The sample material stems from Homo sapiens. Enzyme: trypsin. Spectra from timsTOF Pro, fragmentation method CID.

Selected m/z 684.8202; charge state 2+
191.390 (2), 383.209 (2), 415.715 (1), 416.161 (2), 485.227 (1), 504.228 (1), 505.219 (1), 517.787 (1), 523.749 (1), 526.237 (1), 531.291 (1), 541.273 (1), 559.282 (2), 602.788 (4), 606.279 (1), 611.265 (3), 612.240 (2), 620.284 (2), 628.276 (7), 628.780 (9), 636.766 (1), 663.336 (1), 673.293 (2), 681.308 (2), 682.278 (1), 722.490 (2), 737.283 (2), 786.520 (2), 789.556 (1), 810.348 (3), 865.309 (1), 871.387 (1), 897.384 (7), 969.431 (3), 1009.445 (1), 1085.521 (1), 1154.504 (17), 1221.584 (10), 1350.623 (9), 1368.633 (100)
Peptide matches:
  LTWASHEKMHE | 99%
Modifications: none
Formula: C60H89N17O18S
Theoretical neutral mass: 1367.6292 Da
Precursor error: -2.5 ppm
Bonds covered: 7 of 10
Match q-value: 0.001
Organism: Homo sapiens
Observed mass: 1367.626 Da
Specificity: one end was not made by the enzyme
Order taken from the database: W3-A4, E7-K8, M9-H10
Fragment matches:
parent 1368.633
y9 1154.504
b10 1221.584
y10^2 M+1 628.780
y7 897.384
y10^2 628.276
b10-NH3^2 602.788
y6 810.348
y5 673.293
b5 559.282
b3-H2O 383.209
y3 416.161
y4-H2O 526.237
b5-H2O 541.273
a5 531.291